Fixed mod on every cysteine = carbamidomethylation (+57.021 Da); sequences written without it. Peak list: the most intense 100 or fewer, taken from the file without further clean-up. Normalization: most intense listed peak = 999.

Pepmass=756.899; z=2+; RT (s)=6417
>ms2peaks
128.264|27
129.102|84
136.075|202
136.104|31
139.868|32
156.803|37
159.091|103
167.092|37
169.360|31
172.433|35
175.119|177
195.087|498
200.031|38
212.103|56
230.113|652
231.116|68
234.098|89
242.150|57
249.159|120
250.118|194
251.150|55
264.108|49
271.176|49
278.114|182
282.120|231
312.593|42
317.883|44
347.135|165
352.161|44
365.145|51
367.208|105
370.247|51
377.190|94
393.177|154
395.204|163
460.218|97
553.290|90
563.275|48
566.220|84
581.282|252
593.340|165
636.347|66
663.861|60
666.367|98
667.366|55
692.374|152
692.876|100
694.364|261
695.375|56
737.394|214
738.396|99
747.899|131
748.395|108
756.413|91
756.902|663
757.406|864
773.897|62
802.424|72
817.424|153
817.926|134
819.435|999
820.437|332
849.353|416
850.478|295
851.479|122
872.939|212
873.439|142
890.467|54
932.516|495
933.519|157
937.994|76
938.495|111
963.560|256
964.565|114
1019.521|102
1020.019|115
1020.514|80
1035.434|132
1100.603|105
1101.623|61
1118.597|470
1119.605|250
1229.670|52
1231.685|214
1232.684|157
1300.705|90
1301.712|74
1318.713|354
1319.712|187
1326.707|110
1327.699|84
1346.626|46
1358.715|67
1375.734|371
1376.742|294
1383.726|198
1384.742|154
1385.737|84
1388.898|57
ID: HGSLWLPEGFTLR 99%
Mods: none; Elemental formula: C71H105N19O18; Calculated monoisotopic mass: 1511.7885 Da; Intensity explained: 55%; Bond coverage: 8 of 12; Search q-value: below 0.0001; Species: Homo sapiens; Precursor neutral mass: 1511.783 Da
Peaks accounted for: 159.091: imm W, 167.092: a2+, 175.119: y1+, 195.087: b2+, 264.108: b3-H2O+, 271.176: y2-NH3+, 282.120: b3+, 367.208: a4+, 377.190: b4-H2O+, 395.204: b4+, 553.290: a5+, 563.275: b5-H2O+, 581.282: b5+, 593.340: y5+, 666.367: a6+, 667.366: a6+ 13C, 694.364: b6+, 747.899: precursor-H2O++, 748.395: precursor-H2O++ 13C, 756.902: precursor++, 757.406: precursor++ 13C, 819.435: y7+, 820.437: y7+ 13C, 932.516: y8+, 933.519: y8+ 13C, 1118.597: y9+, 1119.605: y9+ 13C, 1231.685: y10+, 1232.684: y10+ 13C, 1300.705: y11-H2O+, 1301.712: y11-H2O+ 13C, 1318.713: y11+, 1319.712: y11+ 13C, 1358.715: y12-NH3+, 1375.734: y12+, 1376.742: y12+ 13C

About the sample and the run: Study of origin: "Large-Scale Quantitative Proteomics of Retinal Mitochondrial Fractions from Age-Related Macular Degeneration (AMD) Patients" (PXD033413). The sample was sourced from Homo sapiens. Enzyme: trypsin. The mass spectrometer used for acquisition was Orbitrap Fusion Lumos.